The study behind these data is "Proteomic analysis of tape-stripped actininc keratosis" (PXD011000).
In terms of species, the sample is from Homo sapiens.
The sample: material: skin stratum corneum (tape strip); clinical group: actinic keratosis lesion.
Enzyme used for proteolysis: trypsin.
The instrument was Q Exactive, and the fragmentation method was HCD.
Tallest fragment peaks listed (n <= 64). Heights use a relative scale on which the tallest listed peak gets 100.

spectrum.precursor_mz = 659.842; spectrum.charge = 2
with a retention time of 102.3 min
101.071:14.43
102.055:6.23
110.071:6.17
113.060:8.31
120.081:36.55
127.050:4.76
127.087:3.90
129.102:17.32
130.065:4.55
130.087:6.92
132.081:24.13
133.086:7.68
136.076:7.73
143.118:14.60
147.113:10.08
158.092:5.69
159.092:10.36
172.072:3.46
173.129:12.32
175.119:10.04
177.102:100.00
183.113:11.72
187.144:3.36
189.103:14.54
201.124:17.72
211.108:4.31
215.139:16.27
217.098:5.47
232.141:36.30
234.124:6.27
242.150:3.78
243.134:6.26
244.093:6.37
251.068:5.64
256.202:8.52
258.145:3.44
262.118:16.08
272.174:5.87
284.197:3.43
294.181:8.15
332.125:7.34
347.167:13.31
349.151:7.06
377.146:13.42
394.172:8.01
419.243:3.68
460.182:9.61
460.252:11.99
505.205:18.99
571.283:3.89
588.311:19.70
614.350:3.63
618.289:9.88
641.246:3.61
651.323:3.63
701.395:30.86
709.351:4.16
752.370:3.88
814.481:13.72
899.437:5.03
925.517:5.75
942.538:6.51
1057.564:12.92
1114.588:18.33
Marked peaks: 175.119 = y1 +R; 232.141 = y2 +G; 347.167 = y3 +D; 460.252 = y4 +I; 588.311 = y5 +Q; 701.395 = y6 +L; 814.481 = y7 +L; 942.538 = y8 +Q; 1057.564 = y9 +D; 1114.588 = y10 +G; 262.118 = b2 +(cam)-FG; 377.146 = b3 +D; 505.205 = b4 +Q; 618.289 = b5 +L; 158.092 = y1-NH3; 571.283 = y5-NH3; 925.517 = y8-NH3; 177.102 = a1; 234.124 = a2; 349.151 = a3; 651.323 = parent-NH3++; 242.150 = internal QL; 244.093 = internal DQ; 101.071 = imm Q; 120.081 = imm F
Proposed sequence: (cam)-FGDQLLQIDGR, probability 0.90
Elemental formula: C57H91N17O19; Backbone bonds with an ion: 10 of 10; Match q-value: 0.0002; Protein: Syntenin-2 (SDCBP2, Q9H190); Position in protein: 148-158; Protein's organism: Homo sapiens; Neutral mass: 1317.669 Da; Residues the ladder does not order: none